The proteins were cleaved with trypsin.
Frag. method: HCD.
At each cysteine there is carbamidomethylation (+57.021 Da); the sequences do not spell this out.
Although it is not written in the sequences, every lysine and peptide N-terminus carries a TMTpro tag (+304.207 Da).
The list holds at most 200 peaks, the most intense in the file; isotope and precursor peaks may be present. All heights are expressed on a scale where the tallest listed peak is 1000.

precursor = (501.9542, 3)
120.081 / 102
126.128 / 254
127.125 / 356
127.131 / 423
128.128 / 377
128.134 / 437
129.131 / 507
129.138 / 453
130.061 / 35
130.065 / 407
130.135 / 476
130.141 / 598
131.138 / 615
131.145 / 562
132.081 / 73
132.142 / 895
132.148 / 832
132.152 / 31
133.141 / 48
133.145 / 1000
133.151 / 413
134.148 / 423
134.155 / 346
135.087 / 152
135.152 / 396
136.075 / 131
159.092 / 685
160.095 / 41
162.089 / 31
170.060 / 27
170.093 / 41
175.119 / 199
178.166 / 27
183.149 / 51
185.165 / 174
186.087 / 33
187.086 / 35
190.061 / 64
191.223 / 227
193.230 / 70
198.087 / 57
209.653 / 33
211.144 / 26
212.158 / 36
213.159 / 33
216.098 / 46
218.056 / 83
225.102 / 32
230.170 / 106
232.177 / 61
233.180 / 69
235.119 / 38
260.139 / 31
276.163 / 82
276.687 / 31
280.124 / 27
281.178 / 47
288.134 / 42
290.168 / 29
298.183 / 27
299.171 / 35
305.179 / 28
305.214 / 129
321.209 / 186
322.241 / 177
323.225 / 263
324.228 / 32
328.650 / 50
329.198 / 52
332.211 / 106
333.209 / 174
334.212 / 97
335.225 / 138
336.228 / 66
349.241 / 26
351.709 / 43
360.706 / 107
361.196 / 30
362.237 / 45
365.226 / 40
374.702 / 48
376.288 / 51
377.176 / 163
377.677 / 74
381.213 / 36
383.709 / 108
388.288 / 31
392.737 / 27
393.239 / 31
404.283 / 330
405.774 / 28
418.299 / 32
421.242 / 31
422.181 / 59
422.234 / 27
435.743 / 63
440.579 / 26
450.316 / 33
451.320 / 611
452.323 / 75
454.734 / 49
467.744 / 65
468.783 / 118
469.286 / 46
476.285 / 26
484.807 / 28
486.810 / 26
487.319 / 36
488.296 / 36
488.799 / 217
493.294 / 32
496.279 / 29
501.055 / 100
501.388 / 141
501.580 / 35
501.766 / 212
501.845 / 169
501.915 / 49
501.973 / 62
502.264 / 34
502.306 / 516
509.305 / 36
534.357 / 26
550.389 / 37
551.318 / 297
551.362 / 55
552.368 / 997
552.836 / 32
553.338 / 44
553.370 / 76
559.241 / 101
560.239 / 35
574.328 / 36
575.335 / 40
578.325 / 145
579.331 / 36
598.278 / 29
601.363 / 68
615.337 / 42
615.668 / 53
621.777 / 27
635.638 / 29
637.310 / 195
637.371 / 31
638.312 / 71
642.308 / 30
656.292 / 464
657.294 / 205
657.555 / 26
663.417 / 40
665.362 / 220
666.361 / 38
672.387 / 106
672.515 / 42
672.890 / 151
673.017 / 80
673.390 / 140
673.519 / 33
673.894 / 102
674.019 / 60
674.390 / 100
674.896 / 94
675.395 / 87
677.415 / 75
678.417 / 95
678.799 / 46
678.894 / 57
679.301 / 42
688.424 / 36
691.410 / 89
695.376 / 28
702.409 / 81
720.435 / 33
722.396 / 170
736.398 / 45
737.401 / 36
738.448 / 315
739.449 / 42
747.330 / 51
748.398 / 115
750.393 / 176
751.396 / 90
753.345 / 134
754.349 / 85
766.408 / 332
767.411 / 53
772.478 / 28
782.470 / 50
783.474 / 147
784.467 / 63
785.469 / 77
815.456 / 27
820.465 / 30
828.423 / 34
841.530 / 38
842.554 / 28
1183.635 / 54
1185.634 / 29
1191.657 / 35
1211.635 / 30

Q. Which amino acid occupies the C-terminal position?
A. K (lysine).

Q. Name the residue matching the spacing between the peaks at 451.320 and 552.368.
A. The separation is 101.048, consistent with threonine (T) at residue mass 101.048.

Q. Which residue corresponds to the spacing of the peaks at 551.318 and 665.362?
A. The observed gap, 114.044, agrees with the residue mass of asparagine (N), 114.043.

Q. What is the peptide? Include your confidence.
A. VM[Oxidation]NTWTK - 99%

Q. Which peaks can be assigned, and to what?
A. 126.13 [tag reporter]; 127.13 [tag reporter]; 127.13 [tag reporter]; 128.13 [tag reporter]; 128.13 [tag reporter]; 129.13 [tag reporter]; 129.14 [tag reporter]; 130.14 [tag reporter]; 130.14 [tag reporter]; 131.14 [tag reporter]; 131.15 [tag reporter]; 132.14 [tag reporter]; 132.15 [tag reporter]; 132.15 [tag reporter]; 133.14 [tag reporter]; 133.15 [tag reporter]; 133.15 [tag reporter]; 134.15 [tag reporter]; 134.16 [tag reporter]; 135.15 [tag reporter]; 159.09 [imm W]; 160.10 [imm W isotope]; 276.69 [y2 2+]; 305.21 [tag ion]; 376.29 [a1]; 404.28 [b1]; 451.32 [y1]; 452.32 [y1 isotope]; 487.32 [b2-CH4SO]; 496.28 [prec-NH3 3+]; 534.36 [y2-H2O]; 551.32 [b2]; 552.37 [y2]; 553.37 [y2 isotope]; 601.36 [b3-CH4SO]; 637.37 [a3]; 665.36 [b3]; 666.36 [b3 isotope]; 702.41 [b4-CH4SO]; 720.44 [y3-H2O]; 738.45 [y3]; 739.45 [y3 isotope]; 748.40 [b4-H2O]; 766.41 [b4]; 767.41 [b4 isotope]

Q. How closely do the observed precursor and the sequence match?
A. That is an error of -0.3 ppm, since the calculated m/z is 501.9544.

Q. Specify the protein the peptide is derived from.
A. Puromycin-sensitive aminopeptidase (Npepps, Q11011), residues 494 to 500.

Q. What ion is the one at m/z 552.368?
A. Peak m/z 552.368 -> y2: the last 2 residues (TK), charge 1+.

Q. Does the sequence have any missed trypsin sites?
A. There are none.